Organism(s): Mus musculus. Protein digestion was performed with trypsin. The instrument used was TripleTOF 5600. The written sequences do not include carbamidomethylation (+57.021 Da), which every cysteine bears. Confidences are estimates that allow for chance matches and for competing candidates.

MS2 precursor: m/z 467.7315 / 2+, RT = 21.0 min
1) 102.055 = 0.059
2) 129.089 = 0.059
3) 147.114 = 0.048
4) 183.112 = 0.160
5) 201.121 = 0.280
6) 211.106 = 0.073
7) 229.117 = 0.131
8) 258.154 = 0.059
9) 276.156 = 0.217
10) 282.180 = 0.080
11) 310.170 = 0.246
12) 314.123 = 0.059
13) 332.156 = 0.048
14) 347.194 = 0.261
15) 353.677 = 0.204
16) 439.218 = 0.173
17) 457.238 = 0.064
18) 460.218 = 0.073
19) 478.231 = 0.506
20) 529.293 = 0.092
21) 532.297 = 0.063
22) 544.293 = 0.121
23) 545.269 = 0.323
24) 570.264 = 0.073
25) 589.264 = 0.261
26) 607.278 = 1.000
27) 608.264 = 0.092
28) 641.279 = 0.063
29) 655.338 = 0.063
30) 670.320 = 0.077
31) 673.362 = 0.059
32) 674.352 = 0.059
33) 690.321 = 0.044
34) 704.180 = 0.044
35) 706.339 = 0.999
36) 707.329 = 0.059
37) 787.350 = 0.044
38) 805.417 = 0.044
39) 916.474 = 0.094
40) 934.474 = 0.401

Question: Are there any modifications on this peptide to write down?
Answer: No modifications to list.

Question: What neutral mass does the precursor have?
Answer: 933.448 Da = 2 × (m/z − 1.00728).

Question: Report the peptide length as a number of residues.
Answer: It contains 8 residues.

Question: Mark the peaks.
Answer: 147.114 = y1+ +K | 276.156 = y2+ +E | 347.194 = y3+ +A | 478.231 = y4+ +M | 607.278 = y5+ +E | 706.339 = y6+ +V | 353.677 = y6++ | 805.417 = y7+ +V | 229.117 = b2+ +EV | 457.238 = b4+ +VE | 460.218 = y4-H2O+ | 589.264 = y5-H2O+ | 211.106 = b2-H2O+ | 439.218 = b4-H2O+ | 570.264 = b5-H2O+ | 102.055 = a1+ | 201.121 = a2+

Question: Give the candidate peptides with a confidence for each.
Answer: EVVEMAEK 99%

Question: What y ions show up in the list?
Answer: y1, y2, y3, y4, y5, y6 and y7.